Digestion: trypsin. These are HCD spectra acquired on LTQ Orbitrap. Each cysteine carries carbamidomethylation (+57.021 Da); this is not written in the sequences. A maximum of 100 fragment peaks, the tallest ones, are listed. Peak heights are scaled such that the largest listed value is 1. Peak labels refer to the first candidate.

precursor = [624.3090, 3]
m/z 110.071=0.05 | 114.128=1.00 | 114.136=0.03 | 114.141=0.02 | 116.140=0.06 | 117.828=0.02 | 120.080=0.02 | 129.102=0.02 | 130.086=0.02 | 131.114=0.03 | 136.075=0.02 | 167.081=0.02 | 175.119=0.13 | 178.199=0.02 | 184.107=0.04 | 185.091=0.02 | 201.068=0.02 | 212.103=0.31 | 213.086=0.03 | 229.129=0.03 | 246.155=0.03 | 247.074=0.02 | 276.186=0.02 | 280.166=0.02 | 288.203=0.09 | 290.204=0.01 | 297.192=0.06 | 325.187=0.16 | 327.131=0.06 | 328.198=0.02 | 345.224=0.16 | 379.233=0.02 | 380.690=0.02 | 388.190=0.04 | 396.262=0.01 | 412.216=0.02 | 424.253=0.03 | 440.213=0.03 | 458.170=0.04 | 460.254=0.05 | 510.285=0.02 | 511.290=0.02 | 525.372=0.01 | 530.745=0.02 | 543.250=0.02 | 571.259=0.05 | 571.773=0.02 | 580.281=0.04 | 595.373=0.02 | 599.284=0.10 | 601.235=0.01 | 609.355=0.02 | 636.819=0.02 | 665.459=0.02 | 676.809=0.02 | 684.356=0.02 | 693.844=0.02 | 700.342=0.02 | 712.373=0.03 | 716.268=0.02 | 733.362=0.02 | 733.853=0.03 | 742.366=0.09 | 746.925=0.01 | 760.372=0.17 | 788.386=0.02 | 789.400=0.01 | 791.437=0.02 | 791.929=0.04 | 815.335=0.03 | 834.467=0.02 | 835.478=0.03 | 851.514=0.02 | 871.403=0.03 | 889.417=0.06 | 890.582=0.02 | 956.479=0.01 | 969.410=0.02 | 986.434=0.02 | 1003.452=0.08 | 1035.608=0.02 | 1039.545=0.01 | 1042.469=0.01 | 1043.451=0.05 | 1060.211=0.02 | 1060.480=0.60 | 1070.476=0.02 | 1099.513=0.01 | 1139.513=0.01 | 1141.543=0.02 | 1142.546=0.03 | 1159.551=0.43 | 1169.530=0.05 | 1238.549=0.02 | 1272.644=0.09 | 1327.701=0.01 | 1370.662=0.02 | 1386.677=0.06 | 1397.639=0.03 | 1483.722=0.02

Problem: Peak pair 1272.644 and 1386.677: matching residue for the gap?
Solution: They sit 114.033 apart, and that matches asparagine (N) (residue mass 114.043).

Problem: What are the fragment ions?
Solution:
a1	114.128
y9	1060.480
y10	1159.551
PN internal	212.103
y6	760.372
y3	345.224
PNI internal	325.187
y1	175.119
b5	599.284
y13^2	742.366
y11	1272.644
y8	1003.452
DPN internal	327.131
y7	889.417
y12	1386.677
y4	460.254
y9-NH3	1043.451
H immonium	110.071
b3	388.190
PN-CO internal	184.107
y10^2	580.281
MDPN internal	458.170
DP internal	213.086
DPNI internal	440.213
y2	246.155
y7-H2O	871.403
PNIV internal	424.253
b6	712.373
y13-NH3^2	733.853
y2-NH3	229.129
y8-NH3	986.434
Y immonium	136.075
y6^2	380.690
y9^2	530.745
y13	1483.722
DP-CO internal	185.091
y11^2	636.819
MD internal	247.074
y10-H2O	1141.543
y12^2	693.844
y13-H2O^2	733.362
y3-NH3	328.198
y9-H2O	1042.469

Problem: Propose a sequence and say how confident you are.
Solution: [+28.0313]-IMDPNIVGNEHYDVAR
Chance of being right: 0.90

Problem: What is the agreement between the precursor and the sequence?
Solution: The computed m/z is 624.3087; the error is therefore +0.4 ppm.

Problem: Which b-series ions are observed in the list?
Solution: b3, b5 and b6.

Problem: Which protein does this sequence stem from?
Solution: ATP synthase F(1) complex catalytic subunit beta, mitochondrial (Atp5f1b, P56480), residues 407 to 422.

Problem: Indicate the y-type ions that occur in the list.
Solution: y1, y2, y3, y4, y6, y7, y8, y9, y10, y11, y12 and y13.